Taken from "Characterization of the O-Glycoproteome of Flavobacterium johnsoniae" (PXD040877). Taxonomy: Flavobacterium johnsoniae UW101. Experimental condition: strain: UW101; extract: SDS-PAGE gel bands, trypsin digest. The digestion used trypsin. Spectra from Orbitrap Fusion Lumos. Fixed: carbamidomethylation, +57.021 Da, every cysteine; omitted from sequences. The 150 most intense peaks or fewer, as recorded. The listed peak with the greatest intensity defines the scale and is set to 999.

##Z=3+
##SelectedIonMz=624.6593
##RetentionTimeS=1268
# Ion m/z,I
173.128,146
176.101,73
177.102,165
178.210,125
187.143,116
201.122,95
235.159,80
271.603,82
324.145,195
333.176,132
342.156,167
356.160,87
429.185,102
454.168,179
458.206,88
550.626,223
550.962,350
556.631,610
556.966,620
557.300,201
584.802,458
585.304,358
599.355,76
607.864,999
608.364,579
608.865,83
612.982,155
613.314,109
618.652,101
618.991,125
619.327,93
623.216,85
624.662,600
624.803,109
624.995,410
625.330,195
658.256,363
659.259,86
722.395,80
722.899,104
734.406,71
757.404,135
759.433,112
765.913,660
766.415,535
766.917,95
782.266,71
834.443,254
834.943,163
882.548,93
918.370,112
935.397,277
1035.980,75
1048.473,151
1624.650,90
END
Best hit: GFHSNDTRVVVAQKGEK
Confidence: good
Mods: none
Share of listed intensity explained: 70%
Bonds covered: 7 of 16
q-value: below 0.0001
From protein: TonB-dependent receptor (Fjoh_3901, A5FD15)
Species: Flavobacterium johnsoniae
Measured neutral mass: 1870.956 Da
Order taken from the database: G1-F2, N5-D6, T7-R8, V11-K14, G15-K17
Peak identities:
  607.864 y11++
  765.913 y14++
  556.966 y15+++ 13C
  556.631 y15+++
  624.662 precursor+++
  608.364 y11++ 13C
  766.415 y14++ 13C
  624.995 precursor+++ 13C
  658.256 b6
  834.443 y15++
  557.300 y15+++ 13C2
  324.145 b3-H2O
  625.330 precursor+++ 13C2
  454.168 int HSND
  342.156 b3
  177.102 a2
  834.943 y15++ 13C
  757.404 y14-NH3++
  333.176 y3
  618.991 precursor-H2O+++ 13C
  759.433 y7
  722.899 y13++ 13C
  429.185 b4
  618.652 precursor-H2O+++
  766.917 y14++ 13C2
  619.327 precursor-H2O+++ 13C2
  458.206 b8++
  659.259 b6 13C
  608.865 y11++ 13C2
  722.395 y13++
  599.355 y11-NH3++